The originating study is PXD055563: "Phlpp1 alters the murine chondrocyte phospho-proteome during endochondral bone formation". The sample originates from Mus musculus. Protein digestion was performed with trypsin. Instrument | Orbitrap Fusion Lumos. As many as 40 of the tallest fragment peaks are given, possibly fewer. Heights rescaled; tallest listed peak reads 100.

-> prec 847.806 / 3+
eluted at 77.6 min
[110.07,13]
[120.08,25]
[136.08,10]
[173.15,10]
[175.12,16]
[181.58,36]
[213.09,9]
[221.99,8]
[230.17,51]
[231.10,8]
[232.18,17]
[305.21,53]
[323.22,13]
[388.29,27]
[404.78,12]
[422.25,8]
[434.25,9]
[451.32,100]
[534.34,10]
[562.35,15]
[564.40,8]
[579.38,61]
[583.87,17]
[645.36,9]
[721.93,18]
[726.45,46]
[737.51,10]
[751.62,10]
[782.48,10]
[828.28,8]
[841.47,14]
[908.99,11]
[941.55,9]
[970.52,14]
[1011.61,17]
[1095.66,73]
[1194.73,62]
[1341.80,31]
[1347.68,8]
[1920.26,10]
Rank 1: [+304.2071]-K[+304.2071]AEGTVFTEEDFQK[+304.2071] 0.99
Formula: C96[13C]21H184N20[15N]6O35 | Calculated monoisotopic mass: 2540.3944 Da | Share of listed intensity explained: 62% | Source protein: Active regulator of SIRT1 (Rps19bp1, Q8C6B9) | Position in protein: 122-135 | Measured neutral mass: 2540.396 Da | Order taken from the database: E3-T5
Fragment matches:
451.32 y1 +K[+304.2071]
579.38 y2 +Q
726.45 y3 +F
841.47 y4 +D
970.52 y5 +E
1347.68 y8 +FTE
737.51 b1 +[+304.2071]-K[+304.2071]
404.78 b2(2+) +A
1095.66 b5 +EGT
1194.73 b6 +V
1341.80 b7 +F
721.93 b8(2+) +T
562.35 y2-NH3
213.09 internal TE-H2O
231.10 internal TE
120.08 immonium F
305.21 intact tag